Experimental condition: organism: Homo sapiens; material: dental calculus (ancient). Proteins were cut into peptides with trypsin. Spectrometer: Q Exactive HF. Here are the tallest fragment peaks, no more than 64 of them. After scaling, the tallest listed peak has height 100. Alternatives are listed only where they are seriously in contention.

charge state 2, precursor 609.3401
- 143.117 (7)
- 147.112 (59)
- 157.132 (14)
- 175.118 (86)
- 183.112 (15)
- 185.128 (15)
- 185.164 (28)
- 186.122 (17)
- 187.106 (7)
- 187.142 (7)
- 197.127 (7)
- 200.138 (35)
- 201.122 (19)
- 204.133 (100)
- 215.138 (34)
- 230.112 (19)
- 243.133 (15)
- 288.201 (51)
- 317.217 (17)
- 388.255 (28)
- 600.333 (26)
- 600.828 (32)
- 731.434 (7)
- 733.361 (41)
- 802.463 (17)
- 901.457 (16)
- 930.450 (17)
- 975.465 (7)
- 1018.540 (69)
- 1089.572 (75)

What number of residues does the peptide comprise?
12 residues long.

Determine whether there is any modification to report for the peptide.
Yes. On the peptide: deamidation on Q8.

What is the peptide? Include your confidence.
KASEATLQ(+0.98)ALGK
Reliability: 0.95

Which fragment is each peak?
y1 147.112; int(AL-CO) 157.132; b2-NH3 183.112; int(AL) 185.128; y2-H2O 186.122; y2-NH3 187.106; int(TL-CO) 187.142; int(TL-H2O) 197.127; b2 200.138; y2 204.133; int(TL) 215.138; int(LQ(+0.98)) 243.133; y3 317.217; y4 388.255; precursor-H2O(2+) 600.333; precursor-NH3(2+) 600.828; y8 802.463; b9 901.457; y10 1018.540; y11 1089.572

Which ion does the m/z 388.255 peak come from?
m/z 388.255 corresponds to y4, i.e. the last 4 residues (ALGK), charge 1+.